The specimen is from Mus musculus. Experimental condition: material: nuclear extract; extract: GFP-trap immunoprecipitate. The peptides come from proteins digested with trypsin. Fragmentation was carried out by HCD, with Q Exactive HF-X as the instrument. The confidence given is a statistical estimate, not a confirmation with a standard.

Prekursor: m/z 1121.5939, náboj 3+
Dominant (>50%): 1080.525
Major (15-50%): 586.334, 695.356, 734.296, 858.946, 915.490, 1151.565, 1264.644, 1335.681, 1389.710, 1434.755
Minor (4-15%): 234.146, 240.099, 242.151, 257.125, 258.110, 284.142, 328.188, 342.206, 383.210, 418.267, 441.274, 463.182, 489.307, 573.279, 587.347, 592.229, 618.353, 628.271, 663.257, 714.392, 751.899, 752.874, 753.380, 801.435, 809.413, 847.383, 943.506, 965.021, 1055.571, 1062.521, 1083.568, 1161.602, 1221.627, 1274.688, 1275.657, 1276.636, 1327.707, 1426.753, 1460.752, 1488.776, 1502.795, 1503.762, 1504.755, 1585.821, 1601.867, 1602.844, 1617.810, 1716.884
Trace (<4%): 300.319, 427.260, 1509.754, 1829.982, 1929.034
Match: VLDPASSDFTRLSVLDLVVALAPYSDEAAISK (prob. 0.90)
Chemical formula: C151H244N36O50
Precursor error: -1.7 ppm
Matched intensity: 61%
Organism: Mus musculus
Order not fixed by the main ion series: V1-D3, P4-S13, P23-D26, A29-I30, S31-K32
Matched peaks: 1080.525 -> y10, 1151.565 -> y11, 858.946 -> b16²⁺, 1264.644 -> y12, 915.490 -> b17²⁺, 695.356 -> b13²⁺, 1335.681 -> y13, 1389.710 -> b13, 1434.755 -> y14, 328.188 -> b3, 801.435 -> b15²⁺, 965.021 -> b18²⁺, 234.146 -> y2, 1601.867 -> b15, 1062.521 -> y10-H2O, 1716.884 -> b16, 463.182 -> int PYSD, 1488.776 -> b14, 618.353 -> y6, 441.274 -> int VLDL, 418.267 -> y4, 489.307 -> y5, 592.229 -> int PYSDE, 342.206 -> int LDL, 427.260 -> int DLVV, 1829.982 -> b17, 1929.034 -> b18